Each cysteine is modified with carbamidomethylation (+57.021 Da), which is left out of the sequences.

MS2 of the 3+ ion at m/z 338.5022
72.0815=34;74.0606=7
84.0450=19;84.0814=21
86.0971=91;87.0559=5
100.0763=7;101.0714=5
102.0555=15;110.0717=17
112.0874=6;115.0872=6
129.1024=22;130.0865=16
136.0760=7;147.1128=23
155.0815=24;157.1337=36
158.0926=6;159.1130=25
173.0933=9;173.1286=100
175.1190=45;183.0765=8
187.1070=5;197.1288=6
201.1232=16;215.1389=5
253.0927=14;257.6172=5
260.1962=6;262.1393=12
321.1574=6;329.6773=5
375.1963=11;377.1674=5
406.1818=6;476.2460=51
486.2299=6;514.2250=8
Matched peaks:
- y1, 147.1128
- y1++, 74.0606
- y2, 262.1393
- y3, 377.1674
- y4, 514.2250
- y4++, 257.6172
- y1-H2O, 129.1024
- y1-NH3, 130.0865
- y7-H2O++, 406.1818
- a2, 157.1337
- immonium V, 72.0815
- immonium E-H2O, 84.0450
- immonium K-NH3, 84.0814
- immonium L/I, 86.0971
- immonium E, 102.0555
- immonium H, 110.0717
Best hit: AIESVHDDK
Chance of being right: 65%
Measured neutral mass: 1012.485 Da

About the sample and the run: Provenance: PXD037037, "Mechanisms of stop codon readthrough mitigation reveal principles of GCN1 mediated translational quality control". Species in the dataset: Caenorhabditis elegans and Homo sapiens. Digestion enzyme: trypsin. The spectra come from Q Exactive HF, and fragmentation was by HCD.